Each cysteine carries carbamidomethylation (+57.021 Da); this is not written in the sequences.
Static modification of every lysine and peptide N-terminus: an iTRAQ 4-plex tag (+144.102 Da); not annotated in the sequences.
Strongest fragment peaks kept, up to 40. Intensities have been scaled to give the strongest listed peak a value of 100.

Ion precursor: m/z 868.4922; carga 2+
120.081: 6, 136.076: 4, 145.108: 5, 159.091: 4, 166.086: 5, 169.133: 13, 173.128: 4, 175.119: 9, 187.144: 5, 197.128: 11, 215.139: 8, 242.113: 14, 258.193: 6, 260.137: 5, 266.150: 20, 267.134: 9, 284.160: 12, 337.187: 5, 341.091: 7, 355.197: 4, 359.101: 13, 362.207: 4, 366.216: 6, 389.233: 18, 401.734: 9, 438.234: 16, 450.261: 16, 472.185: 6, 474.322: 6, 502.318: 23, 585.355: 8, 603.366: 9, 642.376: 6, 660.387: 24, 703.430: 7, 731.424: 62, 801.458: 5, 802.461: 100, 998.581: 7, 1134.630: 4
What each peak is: 120.081 imm(F), 145.108 intact tag, 166.086 y1, 169.133 internal-PV-28, 187.144 internal-IT-28, 197.128 internal-PV, 215.139 internal-IT, 258.193 b1, 266.150 internal-PVS-18, 267.134 y2, 284.160 internal-PVS, 355.197 internal-APVS, 362.207 y3-18, 389.233 b2, 474.322 a3, 502.318 b3, 585.355 b4-18, 603.366 b4, 642.376 b5-18, 660.387 b5, 703.430 a6, 731.424 b6, 802.461 b7, 998.581 b9
Peptide candidates:
  LMITGAAPVSATVLTF | very high, 99%
Elemental formula: C77[13C]3H134N17[15N]O22S; Share of listed intensity explained: 75%; Backbone bonds with an ion: 10 of 15; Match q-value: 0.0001; Protein: Long-chain-fatty-acid--CoA ligase 1 (Acsl1, P41216); Location: 431-446; Observed mass: 1734.970 Da; Order taken from the database: P8-V9, S10-L14

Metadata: Organism of origin: Mus musculus. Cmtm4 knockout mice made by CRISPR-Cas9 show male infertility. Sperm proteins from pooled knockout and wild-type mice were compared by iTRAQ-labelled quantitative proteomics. For digestion, trypsin was used. The mass spectrometer was Q Exactive.